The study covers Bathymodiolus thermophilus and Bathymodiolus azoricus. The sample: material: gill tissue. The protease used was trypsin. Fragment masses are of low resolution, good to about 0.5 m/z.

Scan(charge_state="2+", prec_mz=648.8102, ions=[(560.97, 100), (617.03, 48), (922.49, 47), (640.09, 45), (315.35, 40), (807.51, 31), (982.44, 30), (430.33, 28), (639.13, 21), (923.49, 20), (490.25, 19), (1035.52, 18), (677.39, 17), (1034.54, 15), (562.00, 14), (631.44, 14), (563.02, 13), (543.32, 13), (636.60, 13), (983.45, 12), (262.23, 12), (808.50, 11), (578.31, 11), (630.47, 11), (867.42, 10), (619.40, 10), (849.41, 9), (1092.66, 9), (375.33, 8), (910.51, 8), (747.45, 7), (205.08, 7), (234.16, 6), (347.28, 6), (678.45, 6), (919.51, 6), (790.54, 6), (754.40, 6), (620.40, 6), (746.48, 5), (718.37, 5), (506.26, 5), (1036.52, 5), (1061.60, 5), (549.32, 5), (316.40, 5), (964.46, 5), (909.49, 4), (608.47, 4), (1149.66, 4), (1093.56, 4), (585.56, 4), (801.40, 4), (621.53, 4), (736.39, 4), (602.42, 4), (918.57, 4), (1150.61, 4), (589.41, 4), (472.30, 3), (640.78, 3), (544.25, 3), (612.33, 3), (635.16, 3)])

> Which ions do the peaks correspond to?
y3 315.35
y4 430.33
y5 543.32
y7 807.51
y8 922.49
y9 1035.52
y10 1092.66
y11 1149.66
b2 205.08
b3 262.23
b4 375.33
b5 490.25
b7 754.40
b8 867.42
b9 982.44
b5-H2O 472.30
b7-H2O 736.39
b8-H2O 849.41
b9-H2O 964.46
b10-H2O 1061.60
a3 234.16
a4 347.28
prec-H2O++ 640.09
y5 iso1 544.25
y7 iso1 808.50
y8 iso1 923.49
b9 iso1 983.45
y9 iso1 1036.52
y10 iso1 1093.56

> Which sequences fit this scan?
M[Oxidation]GGLDYTIDPAK, very strong, 99%